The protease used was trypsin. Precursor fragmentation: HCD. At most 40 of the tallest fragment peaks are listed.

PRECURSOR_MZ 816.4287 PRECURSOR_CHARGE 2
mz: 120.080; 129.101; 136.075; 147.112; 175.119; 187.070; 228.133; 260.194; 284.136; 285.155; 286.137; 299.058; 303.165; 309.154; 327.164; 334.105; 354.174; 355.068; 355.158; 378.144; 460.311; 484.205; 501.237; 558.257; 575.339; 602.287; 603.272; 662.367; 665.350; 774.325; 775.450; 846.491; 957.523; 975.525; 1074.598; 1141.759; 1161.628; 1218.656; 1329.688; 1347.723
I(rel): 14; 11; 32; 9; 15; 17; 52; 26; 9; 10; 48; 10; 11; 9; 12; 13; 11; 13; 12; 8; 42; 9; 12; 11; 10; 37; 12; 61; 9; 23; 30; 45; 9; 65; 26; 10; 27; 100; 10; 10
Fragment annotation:
- y(1) +K, 147.112
- y(2) +L, 260.194
- y(4) +SL, 460.311
- y(5) +D, 575.339
- y(6) +S, 662.367
- y(7) +I, 775.450
- y(8) +A, 846.491
- y(9) +E, 975.525
- y(10) +V, 1074.598
- y(11) +S, 1161.628
- y(12) +G, 1218.656
- b(2) +AD, 187.070
- b(3) +V, 286.137
- b(6) +QGS, 558.257
- y(1)-18, 129.101
- y(9)-18, 957.523
- y(13)-17, 1329.688
- y(13)-17^2+, 665.350
- internal VQ, 228.133
- internal VQG, 285.155
Top candidate: ADVQGSVEAISDSLLK (prob. 0.99)
Modifications: none | Chemical formula: C69H118N18O27 | Calculated monoisotopic mass: 1630.8414 Da | Precursor error: +0.9 ppm | Explained intensity: 69% | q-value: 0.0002 | Measured neutral mass: 1630.843 Da